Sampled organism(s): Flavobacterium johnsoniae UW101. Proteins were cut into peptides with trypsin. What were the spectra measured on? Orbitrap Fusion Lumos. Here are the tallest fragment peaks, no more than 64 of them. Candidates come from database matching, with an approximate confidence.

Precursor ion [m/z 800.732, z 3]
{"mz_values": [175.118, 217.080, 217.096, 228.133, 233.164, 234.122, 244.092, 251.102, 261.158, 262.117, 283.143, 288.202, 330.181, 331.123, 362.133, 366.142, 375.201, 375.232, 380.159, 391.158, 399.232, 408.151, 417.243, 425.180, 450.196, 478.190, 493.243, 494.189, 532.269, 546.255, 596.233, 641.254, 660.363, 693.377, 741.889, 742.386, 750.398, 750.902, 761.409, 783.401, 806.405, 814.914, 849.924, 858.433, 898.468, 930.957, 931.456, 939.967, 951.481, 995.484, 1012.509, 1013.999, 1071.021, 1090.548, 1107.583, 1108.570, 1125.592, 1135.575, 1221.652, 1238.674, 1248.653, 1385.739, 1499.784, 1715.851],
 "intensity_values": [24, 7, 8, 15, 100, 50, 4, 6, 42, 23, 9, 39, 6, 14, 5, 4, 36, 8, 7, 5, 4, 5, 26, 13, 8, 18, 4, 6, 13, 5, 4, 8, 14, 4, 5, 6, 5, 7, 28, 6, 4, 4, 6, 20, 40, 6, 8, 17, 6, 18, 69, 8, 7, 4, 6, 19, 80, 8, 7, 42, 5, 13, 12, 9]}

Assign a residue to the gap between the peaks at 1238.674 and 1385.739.
The observed gap, 147.065, agrees with the residue mass of phenylalanine (F), 147.068.

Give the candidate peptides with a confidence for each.
FLNFYSENFIINHTKDEIR
Confidence: 0.99

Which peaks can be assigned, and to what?
| m/z | ion |
|---|---|
| 175.118 | y1 |
| 217.080 | int. SE |
| 228.133 | int. LN |
| 233.164 | a2 |
| 234.122 | int. NF-CO |
| 244.092 | int. EN |
| 251.102 | int. YS |
| 261.158 | b2 |
| 262.117 | int. NF |
| 288.202 | y2 |
| 331.123 | int. SEN |
| 375.201 | b3 |
| 391.158 | int. ENF |
| 399.232 | y3-H2O |
| 417.243 | y3 |
| 425.180 | int. NFY |
| 478.190 | int. SENF |
| 532.269 | y4 |
| 660.363 | y5 |
| 693.377 | y11²⁺ |
| 741.889 | y12-NH3²⁺ |
| 742.386 | y12-NH3²⁺ M+1 |
| 750.398 | y12²⁺ |
| 750.902 | y12²⁺ M+1 |
| 761.409 | y6 |
| 806.405 | y13-NH3²⁺ |
| 814.914 | y13²⁺ |
| 849.924 | y14-NH3²⁺ |
| 858.433 | y14²⁺ |
| 898.468 | y7 |
| 930.957 | y15-H2O²⁺ |
| 931.456 | y15-NH3²⁺ |
| 939.967 | y15²⁺ |
| 995.484 | y8-NH3 |
| 1012.509 | y8 |
| 1107.583 | y9-H2O |
| 1108.570 | y9-NH3 |
| 1125.592 | y9 |
| 1221.652 | y10-NH3 |
| 1238.674 | y10 |
| 1385.739 | y11 |
| 1499.784 | y12 |
| 1715.851 | y14 |

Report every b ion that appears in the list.
b2 and b3.